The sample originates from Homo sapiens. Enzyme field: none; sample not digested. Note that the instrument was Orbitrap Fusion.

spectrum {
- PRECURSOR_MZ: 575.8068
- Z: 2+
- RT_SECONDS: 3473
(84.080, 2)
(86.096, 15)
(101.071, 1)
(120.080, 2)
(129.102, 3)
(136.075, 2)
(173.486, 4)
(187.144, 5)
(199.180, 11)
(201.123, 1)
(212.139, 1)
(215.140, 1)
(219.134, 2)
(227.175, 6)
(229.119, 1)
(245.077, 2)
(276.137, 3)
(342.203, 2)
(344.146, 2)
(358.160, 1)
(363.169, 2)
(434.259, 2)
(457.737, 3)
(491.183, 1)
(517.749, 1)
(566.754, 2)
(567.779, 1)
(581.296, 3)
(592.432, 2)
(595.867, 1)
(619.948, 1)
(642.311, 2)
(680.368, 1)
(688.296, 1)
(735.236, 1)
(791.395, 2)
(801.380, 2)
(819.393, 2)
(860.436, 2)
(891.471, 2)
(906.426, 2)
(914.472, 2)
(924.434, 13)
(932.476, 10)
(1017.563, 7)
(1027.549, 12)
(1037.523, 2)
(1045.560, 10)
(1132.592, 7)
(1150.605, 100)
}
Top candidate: LLDEVM[+15.9949]KSLS
Probability correct: 0.99
Modified residues: oxidation on M6; Formula: C49H87N11O18S; Backbone bonds with an ion: 8 of 9; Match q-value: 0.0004; From protein: Girdin (CCDC88A, Q3V6T2); Protein's organism: Homo sapiens
Ion assignments:
imm K-NH3 84.08
imm L/I 86.10
a2 199.18
y2-H2O 201.12
y2 219.13
b2 227.18
b3 342.20
internal DEV 344.15
internal LDE 358.16
internal M[+15.9949]KS 363.17
y4 434.26
b8-H2O²⁺ 457.74
internal DEVM[+15.9949] 491.18
y5 581.30
y6 680.37
y7-H2O 791.40
y8-CH4SO 860.44
y8-H2O 906.43
b8-H2O 914.47
y8 924.43
b8 932.48
a9 1017.56
b9-H2O 1027.55
y9 1037.52
b9 1045.56
precursor 1150.61